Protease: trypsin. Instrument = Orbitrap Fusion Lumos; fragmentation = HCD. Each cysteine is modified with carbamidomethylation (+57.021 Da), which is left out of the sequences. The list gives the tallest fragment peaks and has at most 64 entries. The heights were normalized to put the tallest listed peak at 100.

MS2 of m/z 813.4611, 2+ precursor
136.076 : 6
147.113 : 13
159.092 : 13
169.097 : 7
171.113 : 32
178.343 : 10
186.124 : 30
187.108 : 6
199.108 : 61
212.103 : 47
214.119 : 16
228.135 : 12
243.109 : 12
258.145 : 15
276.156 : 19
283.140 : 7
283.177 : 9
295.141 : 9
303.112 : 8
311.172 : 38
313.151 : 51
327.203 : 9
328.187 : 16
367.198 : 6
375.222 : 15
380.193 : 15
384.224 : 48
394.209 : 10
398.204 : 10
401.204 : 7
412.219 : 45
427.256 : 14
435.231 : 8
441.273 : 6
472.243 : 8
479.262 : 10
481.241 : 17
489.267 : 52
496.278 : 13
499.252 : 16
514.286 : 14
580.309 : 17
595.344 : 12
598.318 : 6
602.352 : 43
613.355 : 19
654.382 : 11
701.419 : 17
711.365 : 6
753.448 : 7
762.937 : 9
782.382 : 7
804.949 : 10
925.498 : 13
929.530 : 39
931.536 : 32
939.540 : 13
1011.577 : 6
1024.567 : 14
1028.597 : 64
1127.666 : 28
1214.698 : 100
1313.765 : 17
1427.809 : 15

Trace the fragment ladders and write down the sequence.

For precursor m/z 813.4611 and charge 2+: neutral mass 1624.908 Da.

From a start of water plus a proton (19.018), the y ions read from the C-terminal end:
y1 147.113: +128.095 = K
y2 276.156: +129.043 = E
y3 375.222: +99.066 = V
y4 489.267: +114.045 = N
y5 602.352: +113.085 = L/I
y6 701.419: +99.067 = V
y8 929.530: +228.111 = perhaps D + L/I, or E + V, or M + P (order unknown)
y9 1028.597: +99.067 = V
y10 1127.666: +99.069 = V
y11 1214.698: +87.032 = S
y12 1313.765: +99.067 = V
y13 1427.809: +114.044 = N
What remains between the final y ion and the whole peptide (MH+)? 198.11 = perhaps P + T (order unknown)

b series, read from the N-terminus, starting from a proton (1.007):
b2 199.108: +198.101 = perhaps P + T (order unknown)
b3 313.151: +114.043 = N
b4 412.219: +99.068 = V
b5 499.252: +87.033 = S
b6 598.318: +99.066 = V
b ion 925.498: +327.180 = a gap, left open
b ion 1024.567: +99.069 = V

Combined: [198.101 Da]NVSVV[228.111 Da]VLNVEK. These steps give only the mass of each gap. L = Leu or Ile.

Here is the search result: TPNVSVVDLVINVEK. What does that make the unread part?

198.101: TP, 198.100 by calculation
228.111: DL, 228.111 by calculation
Its calculated mass is 1624.904 Da, and the precursor gives 1624.908.

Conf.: 0.99
Explained peaks: 147.113 = y1, 169.097 = internal VS-H2O, 171.113 = a2, 186.124 = internal NV-CO, 187.108 = internal VS, 199.108 = b2, 212.103 = internal PN, 214.119 = internal NV, 228.135 = internal IN, 258.145 = y2-H2O, 276.156 = y2, 295.141 = b3-H2O, 311.172 = internal PNV, 313.151 = b3, 327.203 = internal VIN, 328.187 = internal VDL, 375.222 = y3, 384.224 = a4, 394.209 = b4-H2O, 398.204 = internal PNVS, 401.204 = internal SVVD, 412.219 = b4, 427.256 = internal VVDL, 441.273 = internal DLVI, 472.243 = y4-NH3, 481.241 = b5-H2O, 489.267 = y4, 499.252 = b5, 580.309 = b6-H2O, 598.318 = b6, 602.352 = y5, 701.419 = y6, 762.937 = y14²⁺, 804.949 = precursor-NH3²⁺, 925.498 = b9, 929.530 = y8, 1011.577 = y9-NH3, 1024.567 = b10, 1028.597 = y9, 1127.666 = y10, 1214.698 = y11, 1313.765 = y12, 1427.809 = y13